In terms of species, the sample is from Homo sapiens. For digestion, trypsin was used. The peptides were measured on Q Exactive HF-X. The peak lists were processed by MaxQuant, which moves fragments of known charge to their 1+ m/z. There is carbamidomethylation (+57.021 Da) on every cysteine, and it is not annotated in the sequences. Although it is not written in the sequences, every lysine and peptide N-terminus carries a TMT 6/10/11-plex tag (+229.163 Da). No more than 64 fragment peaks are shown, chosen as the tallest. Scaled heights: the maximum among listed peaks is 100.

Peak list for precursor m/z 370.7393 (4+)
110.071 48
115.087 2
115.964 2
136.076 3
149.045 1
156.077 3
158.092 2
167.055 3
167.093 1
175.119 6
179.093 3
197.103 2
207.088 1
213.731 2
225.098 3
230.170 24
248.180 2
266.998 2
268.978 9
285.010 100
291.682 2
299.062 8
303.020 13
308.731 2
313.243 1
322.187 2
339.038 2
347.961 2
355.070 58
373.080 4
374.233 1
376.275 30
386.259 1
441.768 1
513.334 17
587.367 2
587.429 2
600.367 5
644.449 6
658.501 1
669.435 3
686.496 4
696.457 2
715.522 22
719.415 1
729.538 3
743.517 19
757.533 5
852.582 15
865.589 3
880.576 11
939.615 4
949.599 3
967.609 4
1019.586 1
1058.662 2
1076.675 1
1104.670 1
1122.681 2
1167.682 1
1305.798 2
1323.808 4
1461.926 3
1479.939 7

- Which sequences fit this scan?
  KGVHSHK
Conf.: almost certain, 99%

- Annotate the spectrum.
  110.071 (imm. H) | 230.170 (whole tag) | 291.682 (y3-H2O²⁺) | 376.275 (y1) | 513.334 (y2) | 587.429 (b1) | 600.367 (y3) | 644.449 (b2) | 715.522 (a3) | 719.415 (y4-H2O) | 743.517 (b3) | 852.582 (a4) | 880.576 (b4) | 939.615 (a5) | 949.599 (b5-H2O) | 967.609 (b5) | 1076.675 (a6) | 1104.670 (b6) | 1479.939 (precursor)